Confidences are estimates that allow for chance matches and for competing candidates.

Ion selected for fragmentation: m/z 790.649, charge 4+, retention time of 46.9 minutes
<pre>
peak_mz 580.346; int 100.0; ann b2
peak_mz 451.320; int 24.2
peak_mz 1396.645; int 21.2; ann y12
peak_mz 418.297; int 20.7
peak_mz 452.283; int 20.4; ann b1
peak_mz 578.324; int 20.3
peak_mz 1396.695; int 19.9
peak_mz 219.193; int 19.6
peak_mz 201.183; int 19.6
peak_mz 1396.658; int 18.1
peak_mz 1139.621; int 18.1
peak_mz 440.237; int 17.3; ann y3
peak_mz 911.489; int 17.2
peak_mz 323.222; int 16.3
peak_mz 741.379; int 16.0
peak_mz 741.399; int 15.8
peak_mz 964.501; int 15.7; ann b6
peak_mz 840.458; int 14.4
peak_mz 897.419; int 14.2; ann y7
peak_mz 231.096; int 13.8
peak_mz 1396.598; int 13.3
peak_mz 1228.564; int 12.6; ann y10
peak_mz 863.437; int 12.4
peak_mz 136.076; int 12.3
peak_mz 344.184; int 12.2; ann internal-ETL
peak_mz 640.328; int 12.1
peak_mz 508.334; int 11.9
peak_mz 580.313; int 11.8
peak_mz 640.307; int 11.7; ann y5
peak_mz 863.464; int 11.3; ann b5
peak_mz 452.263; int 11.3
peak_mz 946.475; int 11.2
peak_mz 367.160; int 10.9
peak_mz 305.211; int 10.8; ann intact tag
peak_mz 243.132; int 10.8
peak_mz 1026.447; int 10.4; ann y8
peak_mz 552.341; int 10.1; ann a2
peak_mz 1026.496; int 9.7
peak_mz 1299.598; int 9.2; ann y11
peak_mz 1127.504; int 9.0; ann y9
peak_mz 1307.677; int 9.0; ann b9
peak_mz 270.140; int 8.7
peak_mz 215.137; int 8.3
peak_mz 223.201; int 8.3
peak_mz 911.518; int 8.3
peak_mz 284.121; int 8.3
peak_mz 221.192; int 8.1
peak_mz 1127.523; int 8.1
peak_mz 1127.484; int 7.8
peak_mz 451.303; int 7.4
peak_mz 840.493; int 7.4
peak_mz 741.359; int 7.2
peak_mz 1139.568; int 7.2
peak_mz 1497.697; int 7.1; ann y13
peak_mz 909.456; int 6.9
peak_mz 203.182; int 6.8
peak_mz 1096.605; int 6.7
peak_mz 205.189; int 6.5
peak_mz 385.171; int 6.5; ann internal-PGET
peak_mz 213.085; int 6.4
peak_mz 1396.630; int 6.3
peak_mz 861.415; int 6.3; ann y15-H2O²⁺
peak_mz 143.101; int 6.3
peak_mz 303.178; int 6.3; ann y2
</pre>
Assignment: [+304.2054]-FQPGETLTEILETPATTEQEAEHQR, 99%
Formula: C129[13C]7H215N36[15N]O49; Calculated mass: 3158.5675 Da; Share of listed intensity explained: 38%; Bonds covered: 15 of 24; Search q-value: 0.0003; Protein: IQ motif containing GTPase activating protein 1 (IQGAP1, A0ABI7Y4J9); Position in protein: 1398-1422; Protein's organism: Felis catus; Neutral mass: 3158.567 Da

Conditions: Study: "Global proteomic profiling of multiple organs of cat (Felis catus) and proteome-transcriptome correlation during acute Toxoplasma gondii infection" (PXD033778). Sample: Felis catus. The sample: time: 7 days post-infection. Protease used: trypsin. The peptides were measured on TripleTOF 5600.